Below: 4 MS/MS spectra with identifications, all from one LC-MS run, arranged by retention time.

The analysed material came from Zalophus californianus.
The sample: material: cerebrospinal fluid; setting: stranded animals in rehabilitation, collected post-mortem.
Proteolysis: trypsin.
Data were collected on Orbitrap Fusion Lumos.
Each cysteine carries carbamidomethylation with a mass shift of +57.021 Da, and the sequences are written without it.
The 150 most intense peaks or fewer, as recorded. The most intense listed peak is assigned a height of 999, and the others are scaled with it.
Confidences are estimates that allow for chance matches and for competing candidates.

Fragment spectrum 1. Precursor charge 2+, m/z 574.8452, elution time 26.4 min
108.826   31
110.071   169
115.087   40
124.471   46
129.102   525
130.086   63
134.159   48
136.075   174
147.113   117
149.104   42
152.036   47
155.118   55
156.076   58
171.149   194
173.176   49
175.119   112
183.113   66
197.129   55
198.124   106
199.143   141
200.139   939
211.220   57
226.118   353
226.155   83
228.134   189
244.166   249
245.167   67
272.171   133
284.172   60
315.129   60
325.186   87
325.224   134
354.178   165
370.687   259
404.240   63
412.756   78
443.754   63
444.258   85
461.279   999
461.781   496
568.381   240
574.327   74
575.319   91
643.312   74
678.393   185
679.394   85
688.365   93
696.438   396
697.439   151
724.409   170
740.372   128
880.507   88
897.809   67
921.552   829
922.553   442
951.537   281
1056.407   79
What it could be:
1) NIPQGAPVKPK (0.99)
Peak assignments:
y1	147.113
y2	244.166
y5	568.381
y7	696.438
y8++	412.756
y9	921.552
y9++	461.279
b2	228.134
b3	325.186
y1-H2O	129.102
y1-NH3	130.086
y2-H2O	226.155
y8-NH3++	404.240
b9-H2O++	444.258
a2	200.139
int. PV	197.129
int. PQ-CO	198.124
int. PQ	226.118
int. PVK	325.224
int. PQGA	354.178
y2 13C	245.167
y9++ 13C	461.781
y7 13C	697.439
y9 13C	922.553

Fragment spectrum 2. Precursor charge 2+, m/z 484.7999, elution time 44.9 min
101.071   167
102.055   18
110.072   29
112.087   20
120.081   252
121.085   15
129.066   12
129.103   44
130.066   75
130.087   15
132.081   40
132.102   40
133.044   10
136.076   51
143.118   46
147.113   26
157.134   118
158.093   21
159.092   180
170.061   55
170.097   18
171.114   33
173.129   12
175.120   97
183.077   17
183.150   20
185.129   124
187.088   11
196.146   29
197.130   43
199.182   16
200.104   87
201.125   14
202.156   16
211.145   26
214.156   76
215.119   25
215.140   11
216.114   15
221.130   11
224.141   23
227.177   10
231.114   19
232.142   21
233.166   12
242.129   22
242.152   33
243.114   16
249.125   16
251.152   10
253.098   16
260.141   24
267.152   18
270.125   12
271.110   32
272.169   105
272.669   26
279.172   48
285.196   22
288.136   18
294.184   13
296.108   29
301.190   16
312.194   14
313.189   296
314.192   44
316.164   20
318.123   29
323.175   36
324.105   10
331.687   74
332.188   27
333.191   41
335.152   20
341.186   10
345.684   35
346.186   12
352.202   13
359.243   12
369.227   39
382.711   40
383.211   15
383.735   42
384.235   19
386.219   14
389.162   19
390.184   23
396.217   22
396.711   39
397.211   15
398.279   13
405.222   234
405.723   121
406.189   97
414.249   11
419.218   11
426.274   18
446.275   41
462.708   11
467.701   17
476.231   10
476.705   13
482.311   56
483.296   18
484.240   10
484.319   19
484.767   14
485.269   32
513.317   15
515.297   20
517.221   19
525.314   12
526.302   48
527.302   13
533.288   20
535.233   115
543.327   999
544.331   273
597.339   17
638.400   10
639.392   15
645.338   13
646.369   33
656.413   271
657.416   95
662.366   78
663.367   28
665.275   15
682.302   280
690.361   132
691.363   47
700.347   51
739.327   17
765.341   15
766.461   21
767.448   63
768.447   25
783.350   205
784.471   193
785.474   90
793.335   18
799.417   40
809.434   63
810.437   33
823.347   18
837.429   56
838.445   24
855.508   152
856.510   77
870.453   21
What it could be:
1) IAQLPLTGR (0.99)
Peak assignments:
y1	175.120
y2	232.142
y3	333.191
y4	446.275
y5	543.327
y5++	272.169
y6	656.413
y7	784.471
y8	855.508
b2	185.129
b3	313.189
b4	426.274
y1-NH3	158.093
y3-NH3	316.164
y5-H2O	525.314
y5-NH3	526.302
y6-H2O	638.400
y6-NH3	639.392
y7-H2O	766.461
y7-NH3	767.448
y7-H2O++	383.735
a2	157.134
a3	285.196
a4	398.279
int. LP-CO	183.150
int. LT-H2O	197.130
int. AQ	200.104
int. LP	211.145
int. QL-CO	214.156
int. LT	215.140
int. QL	242.152
int. PLT-H2O	294.184
int. PLT	312.194
Q immonium	101.071
R-NH3 immonium	112.087
y5++ 13C	272.669
b3 13C	314.192
y7-H2O++ 13C	384.235
y5-NH3 13C	527.302
y5 13C	544.331
y6 13C	657.416
y7-NH3 13C	768.447
y7 13C	785.474
y8 13C	856.510
Looks chimeric with: WTFEACR/2 at m/z 485.22, with b2 288.136, y2 335.152, y3 406.189, y4 535.233, y5 682.302, y6 783.350

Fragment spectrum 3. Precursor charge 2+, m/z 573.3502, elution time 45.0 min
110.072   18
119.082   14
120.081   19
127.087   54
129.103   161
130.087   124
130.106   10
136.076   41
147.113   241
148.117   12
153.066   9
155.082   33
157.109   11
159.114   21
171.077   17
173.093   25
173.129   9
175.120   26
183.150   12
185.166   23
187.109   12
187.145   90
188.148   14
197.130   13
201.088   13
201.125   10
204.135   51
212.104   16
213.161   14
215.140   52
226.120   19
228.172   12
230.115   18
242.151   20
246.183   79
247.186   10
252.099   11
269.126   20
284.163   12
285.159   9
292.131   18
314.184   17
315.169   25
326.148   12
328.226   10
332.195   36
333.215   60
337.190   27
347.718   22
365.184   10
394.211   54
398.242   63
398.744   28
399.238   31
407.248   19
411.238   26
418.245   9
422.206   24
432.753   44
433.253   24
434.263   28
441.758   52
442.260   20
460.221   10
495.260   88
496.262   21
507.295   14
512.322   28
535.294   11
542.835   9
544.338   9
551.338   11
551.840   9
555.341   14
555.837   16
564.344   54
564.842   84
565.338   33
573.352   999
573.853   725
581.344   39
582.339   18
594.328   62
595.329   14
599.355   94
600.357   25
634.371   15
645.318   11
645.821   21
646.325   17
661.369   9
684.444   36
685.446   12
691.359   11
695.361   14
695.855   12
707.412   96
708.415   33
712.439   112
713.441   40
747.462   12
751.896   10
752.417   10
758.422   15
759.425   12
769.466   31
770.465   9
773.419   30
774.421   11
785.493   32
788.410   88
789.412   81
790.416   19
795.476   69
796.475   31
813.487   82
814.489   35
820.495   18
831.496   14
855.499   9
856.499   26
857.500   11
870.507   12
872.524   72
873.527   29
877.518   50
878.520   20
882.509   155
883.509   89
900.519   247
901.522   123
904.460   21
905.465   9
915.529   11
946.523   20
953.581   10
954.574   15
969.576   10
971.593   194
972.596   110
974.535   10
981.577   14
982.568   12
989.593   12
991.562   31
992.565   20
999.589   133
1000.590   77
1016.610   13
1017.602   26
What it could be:
1) RLEISLTSVK (0.99)
Peak assignments:
y1	147.113
y2	246.183
y3	333.215
y4	434.263
y7	747.462
y9	989.593
b3	399.238
b4	512.322
b5	599.355
b6	712.439
b7	813.487
b7++	407.248
b8	900.519
b9	999.589
y1-H2O	129.103
y1-NH3	130.087
y2-H2O	228.172
b5-H2O	581.344
b6-H2O++	347.718
b7-H2O	795.476
b7-H2O++	398.242
b8-H2O	882.509
b8-H2O++	441.758
b9-H2O	981.577
b9-NH3	982.568
a6	684.444
a7	785.493
a8	872.524
a9	971.593
p-H2O++	564.344
p-NH3++	564.842
p++	573.352
int. SV-CO	159.114
int. IS-CO	173.129
int. SV	187.109
int. LT-CO	187.145
int. LT-H2O	197.130
int. IS	201.125
int. LT	215.140
y1-H2O 13C	130.106
y1 13C	148.117
int. LT-CO 13C	188.148
y2 13C	247.186
b7-H2O++ 13C	398.744
b8-H2O++ 13C	442.260
p++ 13C	573.853
b5 13C	600.357
a6 13C	685.446
b6 13C	713.441
b7-H2O 13C	796.475
b7 13C	814.489
a8 13C	873.527
b8-H2O 13C	883.509
b8 13C	901.522
a9 13C	972.596
b9 13C	1000.590

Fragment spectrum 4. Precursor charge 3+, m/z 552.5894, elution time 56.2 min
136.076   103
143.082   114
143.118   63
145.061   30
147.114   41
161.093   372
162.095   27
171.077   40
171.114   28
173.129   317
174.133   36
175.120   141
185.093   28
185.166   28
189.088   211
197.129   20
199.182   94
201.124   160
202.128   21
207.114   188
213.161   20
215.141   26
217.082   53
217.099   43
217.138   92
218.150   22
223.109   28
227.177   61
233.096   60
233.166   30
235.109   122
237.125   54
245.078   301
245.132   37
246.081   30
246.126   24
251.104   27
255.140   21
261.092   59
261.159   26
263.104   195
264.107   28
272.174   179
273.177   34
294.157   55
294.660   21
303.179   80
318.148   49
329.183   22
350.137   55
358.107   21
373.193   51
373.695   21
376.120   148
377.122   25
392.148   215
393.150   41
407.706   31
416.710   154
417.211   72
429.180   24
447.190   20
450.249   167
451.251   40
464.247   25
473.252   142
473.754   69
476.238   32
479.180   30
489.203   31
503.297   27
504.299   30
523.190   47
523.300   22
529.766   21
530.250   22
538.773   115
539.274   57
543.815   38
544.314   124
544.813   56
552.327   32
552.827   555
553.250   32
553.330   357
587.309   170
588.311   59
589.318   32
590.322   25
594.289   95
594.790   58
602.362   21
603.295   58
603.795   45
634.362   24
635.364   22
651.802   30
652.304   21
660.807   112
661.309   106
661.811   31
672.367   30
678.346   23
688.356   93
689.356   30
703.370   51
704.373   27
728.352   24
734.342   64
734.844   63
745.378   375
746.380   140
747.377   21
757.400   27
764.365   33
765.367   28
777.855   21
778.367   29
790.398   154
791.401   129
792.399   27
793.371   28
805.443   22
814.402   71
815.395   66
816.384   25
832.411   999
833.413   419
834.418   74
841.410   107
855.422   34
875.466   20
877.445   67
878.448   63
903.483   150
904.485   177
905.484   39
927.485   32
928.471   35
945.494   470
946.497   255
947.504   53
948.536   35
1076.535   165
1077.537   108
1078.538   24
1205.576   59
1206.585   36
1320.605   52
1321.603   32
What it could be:
1) TSFDEMLSGTHFQR (0.99)
Peak assignments:
y1	175.120
y2	303.179
y3	450.249
y4	587.309
y4++	294.157
y5	688.356
y6	745.378
y6++	373.193
y7	832.411
y7++	416.710
y8	945.494
y8++	473.252
y9	1076.535
y9++	538.773
y10	1205.576
y10++	603.295
y11	1320.605
y11++	660.807
y12++	734.342
y13++	777.855
b2	189.088
y6-NH3	728.352
y7-H2O	814.402
y7-H2O++	407.706
y8-H2O	927.485
y8-NH3	928.471
y8-H2O++	464.247
y9-H2O++	529.766
y10-H2O++	594.289
y11-H2O++	651.802
b2-H2O	171.077
b3-H2O	318.148
a2	161.093
int. SG	145.061
int. LS-CO	173.129
int. LS	201.124
int. SF-CO	207.114
int. DE-CO	217.082
int. SF-H2O	217.099
int. ML-CO	217.138
int. EM-CO	233.096
int. SF	235.109
int. DE	245.078
int. ML	245.132
int. EM	261.092
int. FD	263.104
int. SFD	350.137
int. DEM-H2O	358.107
int. DEM	376.120
int. FDE	392.148
int. SFDE	479.180
int. DEML	489.203
int. FDEM	523.190
a2 13C	162.095
int. LS-CO 13C	174.133
int. LS 13C	202.128
int. DE 13C	246.081
int. FD 13C	264.107
y4++ 13C	294.660
y6++ 13C	373.695
int. DEM 13C	377.122
int. FDE 13C	393.150
y7++ 13C	417.211
y3 13C	451.251
y8++ 13C	473.754
y9++ 13C	539.274
y4 13C	588.311
y4 13C2	589.318
y4 13C3	590.322
y10-H2O++ 13C	594.790
y10++ 13C	603.795
y11-H2O++ 13C	652.304
y11++ 13C	661.309
y11++ 13C2	661.811
y5 13C	689.356
y12++ 13C	734.844
y6 13C	746.380
y7 13C	833.413
y7 13C2	834.418
y8 13C	946.497
y8 13C2	947.504
y9 13C	1077.537
y9 13C2	1078.538
y10 13C	1206.585
y11 13C	1321.603